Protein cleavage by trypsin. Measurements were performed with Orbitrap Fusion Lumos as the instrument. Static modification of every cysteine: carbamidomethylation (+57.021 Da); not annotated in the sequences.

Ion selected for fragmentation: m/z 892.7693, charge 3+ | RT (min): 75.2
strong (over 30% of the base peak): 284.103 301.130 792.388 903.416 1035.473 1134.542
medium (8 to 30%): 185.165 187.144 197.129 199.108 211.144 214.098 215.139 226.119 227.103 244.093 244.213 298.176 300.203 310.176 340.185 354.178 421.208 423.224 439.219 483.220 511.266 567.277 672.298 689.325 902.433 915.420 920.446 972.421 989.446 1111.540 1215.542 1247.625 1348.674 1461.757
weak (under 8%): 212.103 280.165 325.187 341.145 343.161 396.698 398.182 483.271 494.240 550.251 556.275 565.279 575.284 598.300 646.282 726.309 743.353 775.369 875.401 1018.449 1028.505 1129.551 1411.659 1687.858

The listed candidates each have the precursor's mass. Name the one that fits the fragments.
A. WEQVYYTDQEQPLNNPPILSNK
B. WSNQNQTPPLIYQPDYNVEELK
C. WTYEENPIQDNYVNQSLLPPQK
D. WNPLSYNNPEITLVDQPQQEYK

D fits best.

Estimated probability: 0.99
Peak labels: internal IT-CO 187.144, internal IT-H2O 197.129, internal PE-CO 199.108, internal PL 211.144, internal NP 212.103, internal IT 215.139, internal QP 226.119, internal PE 227.103, internal DQ 244.093, internal PLS-H2O 280.165, b(2)-NH3 284.103, internal PLS 298.176, b(2) 301.130, y(2) 310.176, internal NPL 325.187, internal PEI 340.185, internal NPE 341.145, internal VDQ 343.161, internal QPQ 354.178, y(6)++ 396.698, b(3) 398.182, y(3)-H2O 421.208, y(3) 439.219, internal PQQE 483.220, a(4) 483.271, b(4)-NH3 494.240, b(4) 511.266, y(4)-NH3 550.251, y(4) 567.277, internal PLSYN 575.284, b(5) 598.300, internal PQQEY 646.282, internal PLSYNN 689.325, b(6)-H2O 743.353, y(6)-NH3 775.369, y(6) 792.388, b(7) 875.401, y(7)-H2O 902.433, y(7)-NH3 903.416, y(7) 920.446, b(8)-NH3 972.421, b(8) 989.446, y(8)-NH3 1018.449, y(8) 1035.473, y(9) 1134.542, b(10) 1215.542, y(10) 1247.625, y(11) 1348.674, b(12)-H2O 1411.659, y(12) 1461.757, y(14) 1687.858